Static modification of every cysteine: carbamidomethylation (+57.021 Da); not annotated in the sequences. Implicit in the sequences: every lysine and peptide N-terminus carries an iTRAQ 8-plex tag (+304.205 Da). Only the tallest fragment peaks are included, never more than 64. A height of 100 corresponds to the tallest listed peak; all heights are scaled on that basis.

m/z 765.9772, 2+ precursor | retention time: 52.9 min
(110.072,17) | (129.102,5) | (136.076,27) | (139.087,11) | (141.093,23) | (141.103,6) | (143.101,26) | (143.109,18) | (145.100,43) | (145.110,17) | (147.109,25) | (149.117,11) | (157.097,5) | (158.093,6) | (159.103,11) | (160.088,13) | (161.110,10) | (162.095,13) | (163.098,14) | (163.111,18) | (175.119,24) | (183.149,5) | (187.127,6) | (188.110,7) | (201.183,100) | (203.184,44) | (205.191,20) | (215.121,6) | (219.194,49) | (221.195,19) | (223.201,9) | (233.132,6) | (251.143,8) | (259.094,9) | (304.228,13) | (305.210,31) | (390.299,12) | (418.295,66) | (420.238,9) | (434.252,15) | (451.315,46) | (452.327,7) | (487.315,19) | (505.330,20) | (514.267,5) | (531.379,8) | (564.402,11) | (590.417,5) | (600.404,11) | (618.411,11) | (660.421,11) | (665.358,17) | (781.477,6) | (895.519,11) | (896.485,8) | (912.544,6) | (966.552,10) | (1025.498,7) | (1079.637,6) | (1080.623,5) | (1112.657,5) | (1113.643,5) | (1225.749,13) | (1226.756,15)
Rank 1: LSIYNALK via the M+1 peak
Confidence: very likely
Alternative assignments: LLEYSGLK (long shot)
Mods: only the fixed ones | Chemical formula: C57[13C]14H120N16[15N]2O18 | Theoretical neutral mass: 1528.9438 Da
Labelled peaks (top candidate): 136.076 Imm-Y | 305.210 cleaved tag | 390.299 a1 | 418.295 b1 | 451.315 y1 | 487.315 b2-H2O | 505.330 b2 | 564.402 y2 | 590.417 a3 | 600.404 b3-H2O | 618.411 b3 | 781.477 b4 | 895.519 b5 | 912.544 y5 | 966.552 b6 | 1079.637 b7 | 1112.657 y7

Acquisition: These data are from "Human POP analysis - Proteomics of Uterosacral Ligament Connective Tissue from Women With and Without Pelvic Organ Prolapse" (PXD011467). Species sampled: Homo sapiens. Conditions of this sample: material: uterosacral ligament connective tissue. The digestion used trypsin. The experiment used Q Exactive as its mass spectrometer.